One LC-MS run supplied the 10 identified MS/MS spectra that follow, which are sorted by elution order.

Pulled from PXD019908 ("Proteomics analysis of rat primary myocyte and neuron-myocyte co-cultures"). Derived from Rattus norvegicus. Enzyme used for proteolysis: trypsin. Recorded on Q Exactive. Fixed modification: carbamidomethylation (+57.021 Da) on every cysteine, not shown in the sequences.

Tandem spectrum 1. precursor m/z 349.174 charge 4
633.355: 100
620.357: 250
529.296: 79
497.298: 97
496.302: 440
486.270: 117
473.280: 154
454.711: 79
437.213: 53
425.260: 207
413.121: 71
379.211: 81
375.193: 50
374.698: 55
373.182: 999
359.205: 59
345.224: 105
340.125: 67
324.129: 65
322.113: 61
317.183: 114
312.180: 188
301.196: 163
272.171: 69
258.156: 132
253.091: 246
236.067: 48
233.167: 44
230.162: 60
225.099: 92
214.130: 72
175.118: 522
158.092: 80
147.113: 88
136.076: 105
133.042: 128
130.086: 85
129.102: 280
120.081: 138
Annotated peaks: 175.118 -> y1, 312.180 -> y2, 425.260 -> y3, 496.302 -> y4, 633.355 -> y5, 317.183 -> y5^2, 374.698 -> y6^2, 454.711 -> y7^2, 258.156 -> b2, 373.182 -> b3, 486.270 -> b4, 158.092 -> y1-17, 230.162 -> a2, 225.099 -> int DH-28, 253.091 -> int DH, 324.129 -> int DHA, 413.121 -> int CDH, 437.213 -> int DHAL, 133.042 -> imm. C(cam)
Best match: RTDLCDHALHR 0.99
Modifications: only the fixed ones
Share of listed intensity explained: 64%
Species: Rattus norvegicus
Residues whose order the peaks leave open: R1-T2

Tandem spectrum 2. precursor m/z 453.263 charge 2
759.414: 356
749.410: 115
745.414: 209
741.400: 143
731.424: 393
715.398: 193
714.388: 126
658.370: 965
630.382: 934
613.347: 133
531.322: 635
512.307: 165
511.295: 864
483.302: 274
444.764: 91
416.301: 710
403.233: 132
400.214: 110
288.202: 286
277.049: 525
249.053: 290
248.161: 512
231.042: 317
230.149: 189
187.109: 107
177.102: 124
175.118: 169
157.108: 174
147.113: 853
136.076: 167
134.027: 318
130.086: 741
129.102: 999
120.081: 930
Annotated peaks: 147.113 -> y1, 248.161 -> y2, 749.410 -> y7, 511.295 -> b5, 658.370 -> b6, 759.414 -> b7, 129.102 -> y1-18, 130.086 -> y1-17, 230.149 -> y2-18, 741.400 -> b7-18, 483.302 -> a5, 731.424 -> a7, 187.109 -> int VS, 120.081 -> imm. F
Best match: RPVSAFTK 0.95
Modifications: none
Share of listed intensity explained: 56%
Species: Rattus norvegicus
Residues whose order the peaks leave open: P2-A5

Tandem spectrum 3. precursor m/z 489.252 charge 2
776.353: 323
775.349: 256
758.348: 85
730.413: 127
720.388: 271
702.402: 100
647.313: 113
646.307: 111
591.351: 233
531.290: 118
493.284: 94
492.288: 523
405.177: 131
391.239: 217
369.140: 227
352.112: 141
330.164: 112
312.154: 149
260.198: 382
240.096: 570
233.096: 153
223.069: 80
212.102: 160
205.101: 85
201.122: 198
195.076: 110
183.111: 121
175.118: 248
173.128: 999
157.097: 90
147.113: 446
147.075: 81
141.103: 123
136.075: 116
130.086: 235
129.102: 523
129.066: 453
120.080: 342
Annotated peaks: 147.113 -> y1, 260.198 -> y2, 391.239 -> y3, 492.288 -> y4, 591.351 -> y5, 720.388 -> y6, 129.102 -> y1-18, 130.086 -> y1-17, 240.096 -> b2-18, 369.140 -> b3-18, 312.154 -> int EVT-18, 330.164 -> int EVT
Best match: EQEVTMLK 0.99
Modifications: none
Share of listed intensity explained: 44%
Species: Rattus norvegicus
Residues whose order the peaks leave open: E1-Q2

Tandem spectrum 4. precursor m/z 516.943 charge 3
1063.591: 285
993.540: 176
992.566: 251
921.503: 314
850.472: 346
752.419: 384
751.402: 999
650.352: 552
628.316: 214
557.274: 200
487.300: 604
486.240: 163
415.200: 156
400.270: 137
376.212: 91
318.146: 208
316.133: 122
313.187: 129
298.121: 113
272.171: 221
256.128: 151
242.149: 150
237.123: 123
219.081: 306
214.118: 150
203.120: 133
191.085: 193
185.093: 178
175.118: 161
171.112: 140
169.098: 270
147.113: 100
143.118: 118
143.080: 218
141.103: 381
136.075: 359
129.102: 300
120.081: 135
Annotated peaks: 175.118 -> y1, 272.171 -> y2, 400.270 -> y3, 487.300 -> y4, 650.352 -> y5, 751.402 -> y6, 376.212 -> y6^2, 850.472 -> y7, 921.503 -> y8, 992.566 -> y9, 1063.591 -> y10, 169.098 -> b2, 256.128 -> b3, 486.240 -> b5, 557.274 -> b6, 628.316 -> b7, 141.103 -> a2, 143.080 -> int AA, 143.118 -> int VA-28, 171.112 -> int VA, 185.093 -> int PS, 191.085 -> int SM-28, 214.118 -> int AAA, 219.081 -> int SM, 242.149 -> int VAA, 298.121 -> int PSM-18, 313.187 -> int SKP, 316.133 -> int PSM, 318.146 -> int SMV, 415.200 -> int PSMV, 136.075 -> imm. Y
Best match: APSMVAAAVTYSKPR 0.99
Modifications: none
Share of listed intensity explained: 85%
Species: Rattus norvegicus
Residues whose order the peaks leave open: A1-P2, M4-V5

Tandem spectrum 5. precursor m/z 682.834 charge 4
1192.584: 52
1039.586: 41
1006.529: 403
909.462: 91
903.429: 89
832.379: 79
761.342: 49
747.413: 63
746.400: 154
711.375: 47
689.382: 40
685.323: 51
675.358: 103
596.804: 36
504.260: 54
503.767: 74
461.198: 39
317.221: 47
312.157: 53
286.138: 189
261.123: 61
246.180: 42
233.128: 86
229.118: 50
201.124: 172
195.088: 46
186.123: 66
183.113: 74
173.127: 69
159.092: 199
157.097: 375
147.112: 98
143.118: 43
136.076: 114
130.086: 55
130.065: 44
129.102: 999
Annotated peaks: 147.112 -> y1, 246.180 -> y2, 317.221 -> y3, 675.358 -> y7, 746.400 -> y8, 909.462 -> y9, 1006.529 -> y10, 503.767 -> y10^2, 1192.584 -> y11, 596.804 -> y11^2, 157.097 -> b2, 286.138 -> b3, 685.323 -> b19^3, 130.086 -> y1-17, 129.102 -> a2, 173.127 -> int VT-28, 183.113 -> int VT-18, 186.123 -> int GK, 195.088 -> int GH, 201.124 -> int VT, 229.118 -> int VE, 233.128 -> int PY-28, 261.123 -> int PY, 136.076 -> imm. Y, 159.092 -> imm. W
Best match: GVEVTVGHEQEEGGKWPYAGTAEAVK 0.90
Modifications: none
Share of listed intensity explained: 85%
Residues whose order the peaks leave open: G1-V2, V4-K15, G20-E23

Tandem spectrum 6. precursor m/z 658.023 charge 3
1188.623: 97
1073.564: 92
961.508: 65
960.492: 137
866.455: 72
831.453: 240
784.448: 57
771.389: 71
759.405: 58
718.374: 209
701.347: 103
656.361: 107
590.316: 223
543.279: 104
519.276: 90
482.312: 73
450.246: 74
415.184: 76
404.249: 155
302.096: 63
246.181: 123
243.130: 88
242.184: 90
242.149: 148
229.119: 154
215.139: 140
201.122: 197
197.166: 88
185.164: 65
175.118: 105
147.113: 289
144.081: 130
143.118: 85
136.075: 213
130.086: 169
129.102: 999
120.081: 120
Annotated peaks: 147.113 -> y1, 246.181 -> y2, 404.249 -> y4, 519.276 -> y5, 590.316 -> y6, 718.374 -> y7, 831.453 -> y8, 960.492 -> y9, 1073.564 -> y10, 1188.623 -> y11, 242.184 -> b2, 543.279 -> b5, 656.361 -> b6, 784.448 -> b7, 450.246 -> b8^2, 129.102 -> y1-18, 130.086 -> y1-17, 701.347 -> y7-17, 201.122 -> int DL-28, 229.119 -> int DL, 242.149 -> int LQ, 302.096 -> int EGD, 415.184 -> int LEGD
Best match: KLEGDLKDLELQADSAVK 0.99
Modifications: none
Share of listed intensity explained: 74%
Species: Rattus norvegicus
Residues whose order the peaks leave open: K1-L2, E3-D5, S15-A16

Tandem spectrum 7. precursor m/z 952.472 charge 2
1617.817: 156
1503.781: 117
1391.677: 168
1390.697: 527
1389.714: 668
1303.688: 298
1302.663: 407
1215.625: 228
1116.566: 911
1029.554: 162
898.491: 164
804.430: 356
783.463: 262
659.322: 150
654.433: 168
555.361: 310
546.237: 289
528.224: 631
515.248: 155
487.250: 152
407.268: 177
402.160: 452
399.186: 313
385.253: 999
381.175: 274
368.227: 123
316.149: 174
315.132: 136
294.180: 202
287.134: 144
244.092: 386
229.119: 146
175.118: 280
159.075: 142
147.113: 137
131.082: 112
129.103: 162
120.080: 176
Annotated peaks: 175.118 -> y1, 385.253 -> y3, 555.361 -> y5, 654.433 -> y6, 783.463 -> y7, 898.491 -> y8, 1029.554 -> y9, 1116.566 -> y10, 1215.625 -> y11, 1302.663 -> y12, 1389.714 -> y13, 1617.817 -> y15, 159.075 -> b2, 287.134 -> b3, 402.160 -> b4, 515.248 -> b5, 368.227 -> y3-17, 131.082 -> a2, 487.250 -> a5, 229.119 -> int DL, 244.092 -> int QD, 316.149 -> int DLS
Best match: SAQDLSSVSMDEVGIPLR 0.99
Modifications: none
Share of listed intensity explained: 62%
Residues whose order the peaks leave open: S1-A2, G14-I15, P16-L17

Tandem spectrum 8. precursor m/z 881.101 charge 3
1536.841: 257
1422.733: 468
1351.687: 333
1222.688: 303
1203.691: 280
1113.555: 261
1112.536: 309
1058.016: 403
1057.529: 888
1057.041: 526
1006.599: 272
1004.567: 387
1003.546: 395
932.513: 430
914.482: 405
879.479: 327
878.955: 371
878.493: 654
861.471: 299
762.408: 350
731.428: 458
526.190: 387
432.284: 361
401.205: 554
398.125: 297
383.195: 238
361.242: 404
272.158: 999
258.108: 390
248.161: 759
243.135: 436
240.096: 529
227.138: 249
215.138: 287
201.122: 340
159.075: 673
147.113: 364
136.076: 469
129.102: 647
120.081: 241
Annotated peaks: 147.113 -> y1, 248.161 -> y2, 361.242 -> y3, 432.284 -> y4, 731.428 -> y7, 878.493 -> y8, 1006.599 -> y9, 1222.688 -> y11, 1351.687 -> y12, 1422.733 -> y13, 1057.041 -> y20^2, 159.075 -> b2, 272.158 -> b3, 401.205 -> b4, 129.102 -> y1-18, 861.471 -> y8-17, 1112.536 -> y21-17^2, 383.195 -> b4-18, 215.138 -> int LT, 240.096 -> int EQ-18, 243.135 -> int LE, 258.108 -> int EQ, 120.081 -> imm. F, 136.076 -> imm. Y
Best match: TGLEQGNDAGYLAESEKFGELALTK 0.99
Modifications: none
Share of listed intensity explained: 65%
Species: Rattus norvegicus
Residues whose order the peaks leave open: T1-G2, G6-L12, S15-E16, G19-L21

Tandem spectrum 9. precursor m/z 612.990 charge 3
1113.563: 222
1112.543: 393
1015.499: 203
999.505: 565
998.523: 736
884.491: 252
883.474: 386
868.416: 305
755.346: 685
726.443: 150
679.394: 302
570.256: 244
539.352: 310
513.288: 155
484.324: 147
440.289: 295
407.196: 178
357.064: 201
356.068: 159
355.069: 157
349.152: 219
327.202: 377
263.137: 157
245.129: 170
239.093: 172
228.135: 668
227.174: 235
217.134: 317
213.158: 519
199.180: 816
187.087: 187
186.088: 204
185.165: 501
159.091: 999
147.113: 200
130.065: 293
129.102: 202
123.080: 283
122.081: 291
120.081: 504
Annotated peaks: 147.113 -> y1, 407.196 -> y3, 570.256 -> y4, 755.346 -> y6, 868.416 -> y7, 1015.499 -> y8, 1112.543 -> y9, 213.158 -> b2, 440.289 -> b4, 539.352 -> b5, 129.102 -> y1-18, 185.165 -> a2, 327.202 -> int VVQ, 349.152 -> int GQY, 120.081 -> imm. F, 159.091 -> imm. W
Best match: IVVQVWPFLGQYMEK 0.90
Modifications: none
Share of listed intensity explained: 46%
Species: Rattus norvegicus
Residues whose order the peaks leave open: I1-V2, V3-Q4, G10-Q11, M13-E14

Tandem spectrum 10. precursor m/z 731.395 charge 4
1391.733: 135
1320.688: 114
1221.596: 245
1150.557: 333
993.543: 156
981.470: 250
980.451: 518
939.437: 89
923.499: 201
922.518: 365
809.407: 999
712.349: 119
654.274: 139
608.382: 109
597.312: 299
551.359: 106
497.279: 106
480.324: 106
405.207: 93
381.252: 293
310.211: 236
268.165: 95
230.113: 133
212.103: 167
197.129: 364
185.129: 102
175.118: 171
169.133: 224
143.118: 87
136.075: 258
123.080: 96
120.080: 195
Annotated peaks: 175.118 -> y1, 597.312 -> y4, 712.349 -> y5, 809.407 -> y6, 405.207 -> y6^2, 980.451 -> y8, 1150.557 -> y10, 1221.596 -> y11, 1320.688 -> y12, 1391.733 -> y13, 922.518 -> b9, 993.543 -> b10, 497.279 -> b10^2, 169.133 -> int PV-28, 185.129 -> int AL, 197.129 -> int PV, 212.103 -> int NP, 230.113 -> int AAS, 268.165 -> int APV, 310.211 -> int PVI, 381.252 -> int APVI, 120.080 -> imm. F, 136.075 -> imm. Y
Best match: YPHLVAGALAASAPVIAVAGLGNPDQFFR 0.90
Modifications: none
Share of listed intensity explained: 83%
Species: Rattus norvegicus
Residues whose order the peaks leave open: Y1-L9, A11-I16, G20-L21, G22-N23, Q26-F28